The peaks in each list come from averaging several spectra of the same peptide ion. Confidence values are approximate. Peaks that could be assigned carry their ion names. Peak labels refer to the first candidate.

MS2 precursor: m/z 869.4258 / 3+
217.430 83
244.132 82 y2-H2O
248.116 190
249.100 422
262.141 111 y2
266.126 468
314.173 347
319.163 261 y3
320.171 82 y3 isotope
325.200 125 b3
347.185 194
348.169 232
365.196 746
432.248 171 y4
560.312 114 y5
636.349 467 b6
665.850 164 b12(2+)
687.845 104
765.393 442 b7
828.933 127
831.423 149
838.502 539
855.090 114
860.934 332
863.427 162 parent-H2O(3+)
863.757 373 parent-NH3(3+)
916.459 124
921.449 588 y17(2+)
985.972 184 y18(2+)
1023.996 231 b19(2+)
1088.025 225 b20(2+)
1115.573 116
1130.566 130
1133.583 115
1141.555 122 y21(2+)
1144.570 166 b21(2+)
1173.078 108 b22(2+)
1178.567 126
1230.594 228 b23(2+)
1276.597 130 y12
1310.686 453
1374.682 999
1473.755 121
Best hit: APRPVDEPRTPNPGNTMSEQLGDK (highly likely, 90%)
Modified residues: none
Chemical formula: C108H176N34O39S
Share of listed intensity explained: 42%
Protein match: ATP-dependent zinc metalloprotease FtsH (ftsH, P0AAI3)
Location: 621-644
Order not fixed by the main ion series: A1-R3, P4-D6, P8-N12, P13-E19

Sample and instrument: Material from Escherichia coli was analysed. Fragmentation was carried out by HCD.